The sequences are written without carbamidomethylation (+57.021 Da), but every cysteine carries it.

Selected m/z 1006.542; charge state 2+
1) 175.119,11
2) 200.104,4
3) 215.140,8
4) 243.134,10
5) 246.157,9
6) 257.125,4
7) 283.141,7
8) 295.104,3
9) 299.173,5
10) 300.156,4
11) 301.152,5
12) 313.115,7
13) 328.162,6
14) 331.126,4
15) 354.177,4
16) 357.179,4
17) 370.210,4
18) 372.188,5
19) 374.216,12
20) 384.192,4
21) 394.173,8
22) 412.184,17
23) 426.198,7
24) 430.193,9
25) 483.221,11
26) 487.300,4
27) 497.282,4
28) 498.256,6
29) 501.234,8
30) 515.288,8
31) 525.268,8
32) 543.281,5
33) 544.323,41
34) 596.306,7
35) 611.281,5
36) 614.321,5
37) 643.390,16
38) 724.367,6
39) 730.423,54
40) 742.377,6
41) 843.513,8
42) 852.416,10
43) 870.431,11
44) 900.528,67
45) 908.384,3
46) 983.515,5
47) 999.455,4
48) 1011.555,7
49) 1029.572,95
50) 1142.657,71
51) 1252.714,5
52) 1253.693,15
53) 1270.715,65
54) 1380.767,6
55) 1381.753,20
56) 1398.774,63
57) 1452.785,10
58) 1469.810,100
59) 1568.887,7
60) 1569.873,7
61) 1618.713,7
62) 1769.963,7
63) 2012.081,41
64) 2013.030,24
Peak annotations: y1 175.119; y2 246.157; y3 374.216; y4 487.300; y5 544.323; y6 643.390; y7 730.423; y8 843.513; y9 900.528; y10 1029.572; y10(2+) 515.288; y11 1142.657; y12 1270.715; y13 1398.774; y14 1469.810; y15 1568.887; y18 1769.963; b2 243.134; b3 300.156; b4 357.179; b6 543.281; b7 614.321; b8 742.377; b9 870.431; b10 983.515; y10-H2O 1011.555; y12-H2O 1252.714; y12-NH3 1253.693; y13-H2O 1380.767; y13-NH3 1381.753; y14-NH3 1452.785; b5-H2O 426.198; b6-H2O 525.268; b7-H2O 596.306; b8-H2O 724.367; b9-H2O 852.416; a2 215.140; p 2012.081; int(AQ) 200.104; int(QQ) 257.125; int(VAQ) 299.173; int(GGSV) 301.152; int(AQQ) 328.162; int(EGGS) 331.126; int(QQI) 370.210
Call: IEGGSVAQQIEGLSVGLQAR
Conf.: confident, 99%
Modified residues: none
Chemical formula: C85H146N26O30
Calculated monoisotopic mass: 2011.0698 Da
Explained intensity: 86%
Bond coverage: 18 of 19
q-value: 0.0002

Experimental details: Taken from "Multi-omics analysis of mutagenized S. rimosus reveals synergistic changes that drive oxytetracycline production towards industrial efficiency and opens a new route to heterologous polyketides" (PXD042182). Organism: Streptomyces rimosus subsp. rimosus. Sample details: material: cells. Digested with trypsin. The measurements were made on Q Exactive HF. Processing: isotope clusters collapsed and converted to charge 1; other peaks left as measured.